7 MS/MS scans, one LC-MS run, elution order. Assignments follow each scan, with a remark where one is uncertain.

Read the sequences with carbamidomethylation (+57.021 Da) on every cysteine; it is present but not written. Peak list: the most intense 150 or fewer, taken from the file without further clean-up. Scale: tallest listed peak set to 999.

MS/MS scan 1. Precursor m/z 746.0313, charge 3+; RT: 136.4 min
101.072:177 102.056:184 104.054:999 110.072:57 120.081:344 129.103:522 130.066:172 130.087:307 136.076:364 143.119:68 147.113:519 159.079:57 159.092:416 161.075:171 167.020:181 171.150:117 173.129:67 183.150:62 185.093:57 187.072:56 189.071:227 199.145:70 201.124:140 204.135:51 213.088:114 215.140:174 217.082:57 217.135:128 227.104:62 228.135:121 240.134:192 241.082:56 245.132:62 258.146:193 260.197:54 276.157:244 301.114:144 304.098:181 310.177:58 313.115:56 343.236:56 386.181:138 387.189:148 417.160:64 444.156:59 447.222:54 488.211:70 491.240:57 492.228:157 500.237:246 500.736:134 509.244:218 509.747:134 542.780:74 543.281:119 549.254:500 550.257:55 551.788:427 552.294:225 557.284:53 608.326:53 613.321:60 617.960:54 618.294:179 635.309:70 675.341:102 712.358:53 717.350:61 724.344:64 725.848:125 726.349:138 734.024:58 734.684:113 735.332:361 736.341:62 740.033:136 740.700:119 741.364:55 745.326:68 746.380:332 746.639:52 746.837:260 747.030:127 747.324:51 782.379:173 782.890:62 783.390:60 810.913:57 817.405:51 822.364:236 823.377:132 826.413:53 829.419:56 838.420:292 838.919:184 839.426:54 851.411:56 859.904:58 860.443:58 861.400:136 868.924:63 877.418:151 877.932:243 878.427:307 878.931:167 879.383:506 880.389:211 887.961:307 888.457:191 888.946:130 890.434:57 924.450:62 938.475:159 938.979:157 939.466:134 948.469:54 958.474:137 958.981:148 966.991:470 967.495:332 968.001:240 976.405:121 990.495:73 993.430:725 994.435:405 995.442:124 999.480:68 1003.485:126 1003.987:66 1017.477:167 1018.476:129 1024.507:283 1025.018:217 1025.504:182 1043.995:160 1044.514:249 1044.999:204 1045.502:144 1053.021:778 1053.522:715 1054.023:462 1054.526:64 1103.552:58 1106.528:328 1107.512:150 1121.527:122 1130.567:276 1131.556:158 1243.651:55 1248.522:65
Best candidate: MGN[Deamidated]GTVVRNSLLNGSWGSEEK
Conf.: 0.99
Not ruled out: none in contention
Molecular formula: C93H150N28O34S
Bond coverage: 16 of 20
Protein: Galectin-4 (LGALS4, P56470)
Identified fragments: 104.054 Imm-M, 1053.021 y20++, 993.430 y9+, 1053.522 y20++ isotope, 129.103 y1-H2O+, 147.113 y1+, 879.383 y8+, 549.254 y5+, 966.991 y18++, 1054.023 y20++ 2nd isotope, 159.092 Imm-W, 994.435 y9+ isotope, 735.332 y6+, 967.495 y18++ isotope, 1106.528 y10+, 887.961 y16++, 130.087 y1-NH3+, 838.420 y15++, 1024.507 y19++, 1130.567 b11+, 1044.514 y20-NH3++, 500.237 b10-H2O++, 276.157 y2+, 968.001 y18++ 2nd isotope, 822.364 y7+, 189.071 b2+, 509.244 b10++, 1025.018 y19++ isotope, 880.389 y8+ isotope, 258.146 y2-H2O+, 888.457 y16++ isotope, 838.919 y15++ isotope, 102.056 Imm-E, 304.098 b3+, 130.066 y2-NH3++, 161.075 a2+, 1017.477 b10+, 938.475 y17++, 492.228 y4+, 938.979 y17++ isotope, 958.981 y18-NH3++ isotope, 387.189 y3-H2O+, 201.124 internal-TV, 958.474 y18-NH3++, 740.033 parent-H2O+++, 509.747 b10++ isotope, 500.736 b10-H2O++ isotope, 1018.476 b10+ isotope, 995.442 y9+ 2nd isotope, 976.405 y9-NH3+, 228.135 internal-LN, 171.150 internal-VV-CO, 199.145 internal-VV, 488.211 y9-H2O++, 999.480 b10-H2O+, 173.129 internal-TV-CO, 1054.526 y20++ 3rd isotope, 736.341 y6+ isotope, 613.321 b12-H2O++, 444.156 b5-H2O+, 217.082 internal-SE, 829.419 y15-H2O++, 550.257 y5+ isotope, 1243.651 b12+, 839.426 y15++ 2nd isotope

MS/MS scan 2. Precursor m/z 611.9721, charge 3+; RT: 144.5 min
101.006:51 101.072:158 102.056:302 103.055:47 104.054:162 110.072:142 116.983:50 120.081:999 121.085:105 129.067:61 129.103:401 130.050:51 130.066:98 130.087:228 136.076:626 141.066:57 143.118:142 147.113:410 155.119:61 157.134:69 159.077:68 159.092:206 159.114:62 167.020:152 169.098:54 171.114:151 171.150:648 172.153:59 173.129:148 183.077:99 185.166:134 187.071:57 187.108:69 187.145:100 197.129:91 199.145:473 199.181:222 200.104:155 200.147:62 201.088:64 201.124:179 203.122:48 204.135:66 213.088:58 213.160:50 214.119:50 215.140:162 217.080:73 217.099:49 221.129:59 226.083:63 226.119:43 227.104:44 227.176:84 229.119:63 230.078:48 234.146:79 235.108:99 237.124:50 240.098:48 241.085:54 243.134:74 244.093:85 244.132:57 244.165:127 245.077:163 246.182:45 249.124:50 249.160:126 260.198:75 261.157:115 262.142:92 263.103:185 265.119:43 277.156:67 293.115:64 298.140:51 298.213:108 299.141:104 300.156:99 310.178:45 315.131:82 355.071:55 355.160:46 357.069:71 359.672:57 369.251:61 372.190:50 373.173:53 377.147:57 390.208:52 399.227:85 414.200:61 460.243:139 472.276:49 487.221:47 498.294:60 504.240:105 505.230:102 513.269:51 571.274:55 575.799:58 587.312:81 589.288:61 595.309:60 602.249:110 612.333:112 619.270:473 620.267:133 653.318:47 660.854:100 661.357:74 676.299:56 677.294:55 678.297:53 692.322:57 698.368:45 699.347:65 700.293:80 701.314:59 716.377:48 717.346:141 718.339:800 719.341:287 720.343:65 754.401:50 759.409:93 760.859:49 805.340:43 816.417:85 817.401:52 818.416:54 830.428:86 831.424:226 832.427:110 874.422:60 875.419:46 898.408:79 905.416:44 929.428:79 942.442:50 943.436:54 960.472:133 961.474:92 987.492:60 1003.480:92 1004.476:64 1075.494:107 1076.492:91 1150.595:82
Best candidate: VVVAENFDEIVNNEN[Deamidated]K
Conf.: 0.50
Not ruled out: VVVAENFDEIVNN[Deamidated]ENK (prob. 0.35); VVVAENFDEIVN[Deamidated]NENK (prob. 0.15)
The doubt is over which residue is modified.
Protein: Protein disulfide-isomerase A3 (PDIA3, P30101)
Identified fragments, taking the likeliest candidate: 120.081 Imm-F, 718.339 y6+, 171.150 a2+, 619.270 y5+, 199.145 b2+, 147.113 y1+, 129.103 y1-H2O+, 102.056 Imm-E, 719.341 y6+ isotope, 130.087 y1-NH3+, 831.424 y7+, 960.472 y8+, 602.249 y5-NH3+, 832.427 y7+ isotope, 298.213 b3+, 1075.494 y9+, 121.085 Imm-F isotope, 505.230 y4+, 300.156 internal-VAE, 759.409 b7+, 961.474 y8+ isotope, 262.142 y2+, 1003.480 b9+, 1076.492 y9+ isotope, 399.227 internal-VVAE, 315.131 internal-AEN, 720.343 y6+ 2nd isotope, 1004.476 b9+ isotope, 200.147 b2+ isotope, 369.251 b4+, 414.200 internal-VAEN, 498.294 b5+, 595.309 b6-NH3+, 701.314 y6-NH3+, 172.153 a2+ isotope, 244.132 y2-H2O+, 359.672 y6++, 377.147 internal-NFD, 943.436 y8-NH3+, 373.173 y3-H2O+, 487.221 y4-H2O+

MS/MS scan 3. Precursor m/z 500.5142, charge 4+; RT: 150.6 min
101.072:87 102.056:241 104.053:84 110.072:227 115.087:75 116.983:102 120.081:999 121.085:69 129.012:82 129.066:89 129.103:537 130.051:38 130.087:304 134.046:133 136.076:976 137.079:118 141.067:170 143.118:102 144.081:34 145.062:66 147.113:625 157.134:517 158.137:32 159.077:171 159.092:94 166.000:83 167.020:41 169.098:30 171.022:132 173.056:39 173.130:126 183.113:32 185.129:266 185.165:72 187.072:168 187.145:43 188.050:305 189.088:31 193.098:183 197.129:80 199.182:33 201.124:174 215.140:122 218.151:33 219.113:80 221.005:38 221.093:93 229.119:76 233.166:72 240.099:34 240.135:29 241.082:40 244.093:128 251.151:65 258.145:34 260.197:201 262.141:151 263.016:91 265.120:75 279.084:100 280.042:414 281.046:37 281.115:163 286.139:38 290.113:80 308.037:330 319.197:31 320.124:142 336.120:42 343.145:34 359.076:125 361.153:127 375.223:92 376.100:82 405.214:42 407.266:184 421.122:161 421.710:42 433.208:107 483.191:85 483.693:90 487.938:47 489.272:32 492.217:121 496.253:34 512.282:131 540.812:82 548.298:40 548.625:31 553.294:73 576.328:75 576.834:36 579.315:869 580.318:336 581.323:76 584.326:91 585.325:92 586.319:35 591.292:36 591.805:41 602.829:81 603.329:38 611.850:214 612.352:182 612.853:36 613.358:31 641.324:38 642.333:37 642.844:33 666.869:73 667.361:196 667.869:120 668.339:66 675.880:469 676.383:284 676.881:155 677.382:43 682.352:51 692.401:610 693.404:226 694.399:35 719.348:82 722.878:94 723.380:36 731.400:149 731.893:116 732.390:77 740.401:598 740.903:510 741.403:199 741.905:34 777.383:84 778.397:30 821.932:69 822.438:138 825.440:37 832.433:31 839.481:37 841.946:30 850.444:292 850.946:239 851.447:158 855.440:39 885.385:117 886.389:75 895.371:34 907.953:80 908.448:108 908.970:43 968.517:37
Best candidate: IADGYEQAARVAIEHLDK
Conf.: 0.99
Not ruled out: none in contention
Molecular formula: C87H139N25O29
Bond coverage: 14 of 17
Protein: T-complex protein 1 subunit epsilon (CCT5, P48643)
Identified fragments: 136.076 Imm-Y, 147.113 y1+, 740.401 y13++, 129.103 y1-H2O+, 157.134 a2+, 740.903 y13++ isotope, 675.880 y12++, 130.087 y1-NH3+, 850.444 y15++, 676.383 y12++ isotope, 185.129 b2+, 102.056 Imm-E, 850.946 y15++ isotope, 110.072 Imm-H, 611.850 y11++, 741.403 y13++ 2nd isotope, 667.361 y12-NH3++, 612.352 y11++ isotope, 851.447 y15++ 2nd isotope, 676.881 y12++ 2nd isotope, 262.141 y2+, 731.400 y13-H2O++, 512.282 y4+, 244.093 internal-ADG, 137.079 Imm-Y isotope, 908.448 y16++ isotope, 375.223 y3+, 101.072 Imm-Q, 540.812 y9++, 907.953 y16++, 576.328 y10++, 666.869 y12-H2O++, 821.932 y14++, 677.382 y12++ 3rd isotope, 336.120 internal-DGY, 641.324 y5+, 825.440 y7+, 576.834 y10++ isotope, 612.853 y11++ 2nd isotope, 741.905 y13++ 3rd isotope, 496.253 parent-NH3++++, 158.137 a2+ isotope, 613.358 y11++ 3rd isotope

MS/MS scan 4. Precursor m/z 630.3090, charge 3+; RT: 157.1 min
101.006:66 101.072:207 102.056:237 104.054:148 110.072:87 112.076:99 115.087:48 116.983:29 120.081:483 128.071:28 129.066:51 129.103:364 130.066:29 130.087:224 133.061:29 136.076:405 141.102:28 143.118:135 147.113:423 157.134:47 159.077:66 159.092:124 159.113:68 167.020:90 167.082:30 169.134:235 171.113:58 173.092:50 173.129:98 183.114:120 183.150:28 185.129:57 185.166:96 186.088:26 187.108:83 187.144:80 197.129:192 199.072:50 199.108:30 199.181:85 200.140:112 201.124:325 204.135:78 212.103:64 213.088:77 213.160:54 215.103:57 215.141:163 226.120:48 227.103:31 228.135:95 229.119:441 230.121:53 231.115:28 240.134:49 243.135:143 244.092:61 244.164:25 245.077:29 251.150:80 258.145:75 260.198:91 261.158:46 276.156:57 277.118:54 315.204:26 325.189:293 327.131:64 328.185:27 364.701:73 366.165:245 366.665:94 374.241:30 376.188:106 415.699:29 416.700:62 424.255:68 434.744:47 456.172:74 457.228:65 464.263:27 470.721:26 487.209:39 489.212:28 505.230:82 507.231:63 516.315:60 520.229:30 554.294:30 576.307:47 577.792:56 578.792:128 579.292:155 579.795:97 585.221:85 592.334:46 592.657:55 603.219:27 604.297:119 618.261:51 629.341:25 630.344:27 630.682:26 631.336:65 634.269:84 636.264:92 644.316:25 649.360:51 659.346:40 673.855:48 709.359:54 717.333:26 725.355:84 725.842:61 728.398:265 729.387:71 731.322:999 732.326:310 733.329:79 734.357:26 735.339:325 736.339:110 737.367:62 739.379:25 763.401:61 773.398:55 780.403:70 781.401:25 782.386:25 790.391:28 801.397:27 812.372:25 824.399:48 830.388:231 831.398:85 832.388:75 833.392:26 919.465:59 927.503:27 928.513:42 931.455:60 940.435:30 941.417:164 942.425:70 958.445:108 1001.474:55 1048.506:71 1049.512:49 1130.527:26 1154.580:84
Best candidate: VEVEFMPVQVPNDEEK
Conf.: 0.99
Not ruled out: none in contention
Molecular formula: C83H129N19O29S
Bond coverage: 13 of 15
Protein: Lysophosphatidylcholine acyltransferase 2 (LPCAT2, Q7L5N7)
Identified fragments: 731.322 y6+, 120.081 Imm-F, 229.119 b2+, 147.113 y1+, 129.103 y1-H2O+, 201.124 a2+, 735.339 b6+, 732.326 y6+ isotope, 325.189 internal-PVQ, 366.165 y6++, 102.056 Imm-E, 830.388 y7+, 130.087 y1-NH3+, 101.072 Imm-Q, 941.417 y8-NH3+, 104.054 Imm-M, 604.297 b5+, 736.339 b6+ isotope, 958.445 y8+, 376.188 internal-VEF, 366.665 y6++ isotope, 831.398 y7+ isotope, 1154.580 y10+, 634.269 y5+, 505.230 internal-EVEF, 733.329 y6+ 2nd isotope, 258.145 y2-H2O+, 832.388 b7+, 456.172 internal-PNDE, 942.425 y8-NH3+ isotope, 424.255 internal-PVQV, 457.228 b4+, 327.131 internal-PND, 507.231 internal-VEFM, 931.455 b8+, 276.156 y2+, 577.792 y10++, 230.121 b2+ isotope, 576.307 a5+, 520.229 y4+, 940.435 y8-H2O+, 130.066 y2-NH3++, 415.699 y7++, 328.185 b3+, 717.333 b6-H2O+, 470.721 y8-H2O++, 833.392 b7+ isotope, 812.372 y7-H2O+

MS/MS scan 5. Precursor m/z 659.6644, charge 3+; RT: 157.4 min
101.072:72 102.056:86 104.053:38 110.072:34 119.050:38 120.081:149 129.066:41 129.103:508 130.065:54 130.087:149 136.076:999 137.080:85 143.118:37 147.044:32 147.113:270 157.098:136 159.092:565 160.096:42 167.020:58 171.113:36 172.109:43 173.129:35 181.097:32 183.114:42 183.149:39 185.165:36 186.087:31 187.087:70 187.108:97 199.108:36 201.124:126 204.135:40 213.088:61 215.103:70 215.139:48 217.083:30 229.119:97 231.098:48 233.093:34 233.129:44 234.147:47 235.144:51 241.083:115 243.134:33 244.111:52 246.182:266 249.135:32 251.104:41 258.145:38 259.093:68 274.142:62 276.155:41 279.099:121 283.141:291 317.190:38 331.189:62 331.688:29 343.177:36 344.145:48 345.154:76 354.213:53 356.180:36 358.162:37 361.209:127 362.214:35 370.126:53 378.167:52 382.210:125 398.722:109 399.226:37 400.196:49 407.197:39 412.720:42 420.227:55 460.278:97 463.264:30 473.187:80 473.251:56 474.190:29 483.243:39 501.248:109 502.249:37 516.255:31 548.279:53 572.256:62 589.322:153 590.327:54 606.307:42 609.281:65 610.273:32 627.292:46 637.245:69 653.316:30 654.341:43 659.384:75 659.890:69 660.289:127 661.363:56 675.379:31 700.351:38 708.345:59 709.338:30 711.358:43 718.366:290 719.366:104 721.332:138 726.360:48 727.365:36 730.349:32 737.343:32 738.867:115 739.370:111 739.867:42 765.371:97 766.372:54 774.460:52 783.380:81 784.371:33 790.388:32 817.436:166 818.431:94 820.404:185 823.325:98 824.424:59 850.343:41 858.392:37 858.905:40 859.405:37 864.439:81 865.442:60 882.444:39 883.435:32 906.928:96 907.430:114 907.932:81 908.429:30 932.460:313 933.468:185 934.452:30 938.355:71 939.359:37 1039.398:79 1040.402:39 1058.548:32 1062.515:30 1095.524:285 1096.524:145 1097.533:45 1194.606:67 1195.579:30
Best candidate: GVWGTPGQVYDVEEVDVK
Conf.: 0.99
Not ruled out: none in contention
Molecular formula: C89H133N21O30
Bond coverage: 14 of 17
Protein: Programmed cell death protein 4 (PDCD4, Q53EL6)
Identified fragments: 136.076 Imm-Y, 159.092 Imm-W, 129.103 a2+, 932.460 y8+, 283.141 internal-PGQ, 718.366 y6+, 1095.524 y9+, 147.113 y1+, 246.182 y2+, 933.468 y8+ isotope, 817.436 y7+, 589.322 y5+, 130.087 y1-NH3+, 1096.524 y9+ isotope, 157.098 b2+, 361.209 y3+, 201.124 internal-VE-CO, 382.210 internal-PGQV, 279.099 internal-YD, 241.083 internal-EE-H2O, 738.867 y13++, 739.370 y13++ isotope, 501.248 b5+, 719.366 y6+ isotope, 187.108 internal-DV-CO, 229.119 internal-VE, 765.371 b8-H2O+, 460.278 y4+, 102.056 Imm-E, 137.080 Imm-Y isotope, 783.380 b8+, 864.439 b9-H2O+, 473.187 internal-DVEE, 345.154 internal-WGT, 101.072 Imm-Q, 215.103 internal-DV, 259.093 internal-EE, 865.442 b9-H2O+ isotope, 473.251 a5+, 766.372 b8-H2O+ isotope, 590.327 y5+ isotope, 378.167 internal-VYD, 244.111 internal-WG, 400.196 b4+, 231.098 internal-EE-CO, 344.145 internal-DVE, 1097.533 y9+ 2nd isotope, 160.096 Imm-W isotope, 739.867 y13++ 2nd isotope, 251.104 internal-YD-CO, 882.444 b9+, 700.351 y6-H2O+, 358.162 internal-VEE, 502.249 b5+ isotope, 199.108 internal-TP, 171.113 internal-TP-CO, 343.177 b3+, 362.214 y3+ isotope, 181.097 internal-TP-H2O, 730.349 y13-NH3++, 186.087 internal-GQ, 653.316 y11-NH3++, 474.190 internal-DVEE isotope

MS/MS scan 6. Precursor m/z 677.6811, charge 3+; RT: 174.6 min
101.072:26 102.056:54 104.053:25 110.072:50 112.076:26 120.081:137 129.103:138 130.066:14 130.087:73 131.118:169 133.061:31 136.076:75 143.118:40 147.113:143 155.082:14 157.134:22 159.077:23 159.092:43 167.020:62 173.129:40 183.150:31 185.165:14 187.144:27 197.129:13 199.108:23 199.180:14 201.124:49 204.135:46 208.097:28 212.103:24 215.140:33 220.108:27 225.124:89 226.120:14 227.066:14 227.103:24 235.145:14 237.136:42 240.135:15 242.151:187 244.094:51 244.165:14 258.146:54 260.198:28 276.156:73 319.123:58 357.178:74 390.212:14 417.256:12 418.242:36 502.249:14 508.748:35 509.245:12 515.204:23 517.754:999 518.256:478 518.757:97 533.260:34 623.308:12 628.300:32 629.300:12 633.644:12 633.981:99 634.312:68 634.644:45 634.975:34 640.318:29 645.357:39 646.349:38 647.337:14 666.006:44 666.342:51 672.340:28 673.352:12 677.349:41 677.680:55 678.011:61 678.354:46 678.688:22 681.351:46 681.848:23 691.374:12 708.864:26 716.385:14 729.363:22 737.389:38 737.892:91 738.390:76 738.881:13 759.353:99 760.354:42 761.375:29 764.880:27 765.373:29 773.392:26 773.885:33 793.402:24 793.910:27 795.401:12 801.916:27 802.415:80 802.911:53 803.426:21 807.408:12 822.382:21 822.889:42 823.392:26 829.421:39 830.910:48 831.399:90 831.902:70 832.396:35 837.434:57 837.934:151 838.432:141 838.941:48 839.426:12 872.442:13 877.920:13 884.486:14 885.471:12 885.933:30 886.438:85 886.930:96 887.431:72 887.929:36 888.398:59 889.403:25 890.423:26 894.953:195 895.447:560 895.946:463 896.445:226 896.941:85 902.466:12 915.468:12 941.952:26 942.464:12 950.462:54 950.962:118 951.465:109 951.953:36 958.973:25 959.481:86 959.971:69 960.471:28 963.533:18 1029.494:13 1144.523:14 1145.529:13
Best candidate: LQDAEIARLMEDLDRN[Deamidated]K
Conf.: 0.99
Not ruled out: none in contention
Molecular formula: C84H143N25O31S
Bond coverage: 12 of 16
Protein: Protein S100-A6 (S100A6, P06703)
Identified fragments: 895.447 y15++, 895.946 y15++ isotope, 896.445 y15++ 2nd isotope, 242.151 b2+, 837.934 y14++, 147.113 y1+, 838.432 y14++ isotope, 129.103 y1-H2O+, 950.962 y16-NH3++, 951.465 y16-NH3++ isotope, 737.892 y12++, 225.124 b2-NH3+, 959.481 y16++, 886.438 y15-H2O++, 896.941 y15++ 3rd isotope, 802.415 y13++, 738.390 y12++ isotope, 357.178 b3+, 130.087 y1-NH3+, 678.011 parent+++ isotope, 677.680 parent+++, 950.462 y16-H2O++, 102.056 Imm-E, 802.911 y13++ isotope, 838.941 y14++ 2nd isotope, 681.351 y11++, 829.421 y14-NH3++, 646.349 y5+, 418.242 y3+, 533.260 y4+, 761.375 y6+, 672.340 y11-H2O++, 793.910 y13-NH3++, 101.072 Imm-Q, 890.423 y7+, 104.053 Imm-M, 793.402 y13-H2O++, 681.848 y11++ isotope, 729.363 y12-NH3++, 807.408 b14++

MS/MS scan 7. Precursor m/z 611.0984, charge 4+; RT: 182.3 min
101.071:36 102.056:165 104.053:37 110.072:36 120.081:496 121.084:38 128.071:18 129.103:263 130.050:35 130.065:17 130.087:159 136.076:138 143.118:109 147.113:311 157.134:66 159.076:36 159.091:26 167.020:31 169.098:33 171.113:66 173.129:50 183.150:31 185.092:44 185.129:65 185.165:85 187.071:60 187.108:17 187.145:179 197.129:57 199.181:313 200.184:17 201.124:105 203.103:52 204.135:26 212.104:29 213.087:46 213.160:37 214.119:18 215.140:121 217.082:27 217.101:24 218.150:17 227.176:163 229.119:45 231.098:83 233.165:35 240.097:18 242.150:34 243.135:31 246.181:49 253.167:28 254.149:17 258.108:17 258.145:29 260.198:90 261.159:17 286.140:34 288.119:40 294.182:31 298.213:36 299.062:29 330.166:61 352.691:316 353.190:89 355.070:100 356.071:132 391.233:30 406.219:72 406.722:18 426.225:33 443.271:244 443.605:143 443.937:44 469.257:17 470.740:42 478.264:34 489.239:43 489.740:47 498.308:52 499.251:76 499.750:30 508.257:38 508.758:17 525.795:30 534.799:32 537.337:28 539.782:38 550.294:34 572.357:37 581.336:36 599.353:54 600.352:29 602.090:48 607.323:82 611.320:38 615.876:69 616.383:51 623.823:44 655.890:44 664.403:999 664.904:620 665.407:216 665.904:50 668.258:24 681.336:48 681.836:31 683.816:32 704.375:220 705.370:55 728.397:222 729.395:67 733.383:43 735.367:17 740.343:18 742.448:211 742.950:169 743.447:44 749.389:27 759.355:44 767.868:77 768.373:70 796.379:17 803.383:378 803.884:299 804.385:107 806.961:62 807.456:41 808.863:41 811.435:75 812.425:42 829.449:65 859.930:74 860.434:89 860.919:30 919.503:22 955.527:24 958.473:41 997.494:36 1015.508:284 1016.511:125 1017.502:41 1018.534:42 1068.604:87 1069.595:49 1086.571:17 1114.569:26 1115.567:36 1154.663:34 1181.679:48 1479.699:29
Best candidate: IRLDTETEGVPSTAIREISLLK
Conf.: 0.99
Not ruled out: none in contention
Molecular formula: C106H185N29O36
Bond coverage: 12 of 21
Protein: Cyclin-dependent kinase 2 (CDK2, P24941)
Identified fragments: 664.403 y12++, 664.904 y12++ isotope, 147.113 y1+, 1015.508 b9+, 129.103 y1-H2O+, 443.271 y12+++, 728.397 b6+, 665.407 y12++ 2nd isotope, 742.448 y14++, 187.145 y3++, 742.950 y14++ isotope, 102.056 Imm-E, 130.087 y1-NH3+, 443.605 y12+++ isotope, 1016.511 b9+ isotope, 260.198 y2+, 499.251 b9-H2O++, 811.435 b7-H2O+, 406.219 b7-H2O++, 615.876 y11++, 729.395 b6+ isotope, 829.449 b7+, 330.166 internal-LDT, 599.353 b5+, 498.308 b4+, 616.383 y11++ isotope, 665.904 y12++ 3rd isotope, 443.937 y12+++ 2nd isotope, 743.447 y14++ 2nd isotope, 655.890 y12-NH3++, 812.425 b7-NH3+, 470.740 b8-H2O++, 288.119 internal-TEG, 508.257 b9++, 572.357 y10++, 997.494 b9-H2O+, 1115.567 b10+ isotope, 286.140 internal-EGV, 499.750 b9-H2O++ isotope, 600.352 b5+ isotope, 253.167 b2-NH3+, 1114.569 b10+, 406.722 b7-H2O++ isotope, 254.149 internal-GVP, 508.758 b9++ isotope

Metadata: Derived from Homo sapiens. Conditions of this sample: material: colorectal tissue, microdissected cells (FFPE); clinical group: normal mucosa. Proteins were cut into peptides with trypsin. The data were collected using HCD fragmentation.